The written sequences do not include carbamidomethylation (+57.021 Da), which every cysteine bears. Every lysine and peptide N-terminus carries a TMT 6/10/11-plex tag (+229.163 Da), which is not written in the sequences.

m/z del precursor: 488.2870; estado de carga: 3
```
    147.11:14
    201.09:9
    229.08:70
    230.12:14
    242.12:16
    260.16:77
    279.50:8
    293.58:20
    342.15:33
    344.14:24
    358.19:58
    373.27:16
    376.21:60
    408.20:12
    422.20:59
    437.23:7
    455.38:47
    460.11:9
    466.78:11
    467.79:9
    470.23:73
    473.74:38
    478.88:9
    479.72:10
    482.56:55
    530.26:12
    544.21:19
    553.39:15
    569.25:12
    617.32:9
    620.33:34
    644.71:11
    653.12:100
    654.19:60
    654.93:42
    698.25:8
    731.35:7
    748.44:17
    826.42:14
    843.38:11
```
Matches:
* RAEEQMLK - firm
PTMs: only the fixed ones
Precursor mass error: +0.8 ppm
Explained intensity: 35%
Backbone bonds with an ion: 5 of 7
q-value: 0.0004
Protein: Eukaryotic translation initiation factor 3 subunit A (EIF3A, Q14152)
Taxon: Homo sapiens
Precursor neutral mass: 1461.839 Da
Annotation: 229.08 b2++, 293.58 b3++, 376.21 y1, 422.20 b5++, 478.88 b6-H2O++, 482.56 p-H2O+++, 530.26 y7-H2O++, 544.21 b7++, 569.25 b3-NH3, 620.33 y3, 698.25 b4-NH3, 731.35 y4-NH3, 748.44 y4, 843.38 b5

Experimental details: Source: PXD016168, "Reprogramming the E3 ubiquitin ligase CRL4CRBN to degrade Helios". Organism(s): Homo sapiens. Conditions of this sample: run type: fraction series; strain: Jurkat; material: cells; health: T-cell acute lymphoblastic leukemia cell line; time: 4 hours; tmt channels: vehicle (DMSO) x3, ALV1 1 µM, ALV2 1 µM; fraction: 2. Digestion enzyme: trypsin. Tandem mass spectra were obtained on Orbitrap Fusion Lumos by means of CID fragmentation. Low-resolution MS/MS; allow 0.5 m/z on fragment masses.